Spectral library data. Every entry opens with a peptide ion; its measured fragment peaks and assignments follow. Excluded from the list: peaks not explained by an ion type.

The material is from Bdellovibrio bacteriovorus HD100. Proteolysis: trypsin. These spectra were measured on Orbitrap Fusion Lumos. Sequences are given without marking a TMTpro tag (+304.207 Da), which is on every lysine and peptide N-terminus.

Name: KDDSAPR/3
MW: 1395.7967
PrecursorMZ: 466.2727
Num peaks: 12
255.145 26 y2-NH3
272.172 14 y2
305.214 3 whole tag
326.181 3 y3-NH3
343.206 7 y3
412.231 2 y4-H2O
426.772 6 b2^2+
430.241 100 y4
484.289 29 b3^2+
527.804 14 b4^2+
545.267 38 y5
563.325 17 b5^2+
Estimated probability: 0.95